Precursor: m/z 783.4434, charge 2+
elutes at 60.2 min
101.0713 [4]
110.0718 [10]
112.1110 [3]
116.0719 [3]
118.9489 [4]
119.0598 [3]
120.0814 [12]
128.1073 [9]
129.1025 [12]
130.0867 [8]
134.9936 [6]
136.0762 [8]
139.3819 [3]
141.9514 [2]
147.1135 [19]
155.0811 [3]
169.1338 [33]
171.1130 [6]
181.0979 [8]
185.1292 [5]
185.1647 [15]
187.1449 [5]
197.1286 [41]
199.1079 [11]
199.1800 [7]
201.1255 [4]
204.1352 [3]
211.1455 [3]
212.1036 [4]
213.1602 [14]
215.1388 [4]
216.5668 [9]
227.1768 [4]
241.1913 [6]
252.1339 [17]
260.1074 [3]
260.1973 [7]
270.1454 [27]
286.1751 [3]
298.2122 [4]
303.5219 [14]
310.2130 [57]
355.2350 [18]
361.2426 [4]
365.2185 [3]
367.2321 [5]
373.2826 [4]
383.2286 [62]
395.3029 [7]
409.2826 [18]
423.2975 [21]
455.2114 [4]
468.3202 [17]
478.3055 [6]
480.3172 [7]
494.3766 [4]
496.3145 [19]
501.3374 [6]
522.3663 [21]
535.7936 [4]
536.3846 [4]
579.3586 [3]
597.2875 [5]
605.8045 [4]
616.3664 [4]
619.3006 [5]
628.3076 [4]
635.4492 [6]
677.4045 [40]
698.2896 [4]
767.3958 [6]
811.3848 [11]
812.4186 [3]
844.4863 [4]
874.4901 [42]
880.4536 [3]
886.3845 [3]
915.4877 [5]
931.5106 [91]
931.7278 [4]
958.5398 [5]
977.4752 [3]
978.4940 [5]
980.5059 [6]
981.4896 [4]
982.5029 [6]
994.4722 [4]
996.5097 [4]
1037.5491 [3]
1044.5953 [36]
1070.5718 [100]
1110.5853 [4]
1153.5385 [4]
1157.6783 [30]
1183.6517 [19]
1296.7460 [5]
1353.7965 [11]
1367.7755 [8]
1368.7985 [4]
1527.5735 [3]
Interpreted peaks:
* 147.1135 = y1
* 260.1973 = y2
* 373.2826 = y3
* 501.3374 = y4
* 616.3664 = y5
* 844.4863 = y7
* 1070.5718 = y9
* 535.7936 = y9^2
* 1183.6517 = y10
* 1296.7460 = y11
* 1367.7755 = y12
* 199.1079 = b2
* 270.1454 = b3
* 383.2286 = b4
* 496.3145 = b5
* 129.1025 = y1-18
* 130.0867 = y1-17
* 181.0979 = b2-18
* 252.1339 = b3-18
* 365.2185 = b4-18
* 478.3055 = b5-18
* 171.1130 = a2
* 355.2350 = a4
* 468.3202 = a5
* 286.1751 = int TAL
* 298.2122 = int ALL
* 455.2114 = int PEEV
* 101.0713 = immonium Q
Assignment: PTALLPEEVDQILK (very strong)
Modifications: none
Calculated monoisotopic mass: 1564.8712 Da
Precursor mass error: +0.7 ppm
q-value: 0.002
Protein: Transcription termination/antitermination protein NusG (nusG, A0ABT6TBY9)
Location: 98-111
Precursor neutral mass: 1564.872 Da

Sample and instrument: In terms of species, the sample is from Cohnella sp. Sample conditions: strain: 56 VKM B-36720; genome: JAZDQE000000000; material: culture supernatant (secretome); extract: in-gel tryptic digest. The peptides come from proteins digested with trypsin. Which instrument and fragmentation? Q Exactive HF and HCD.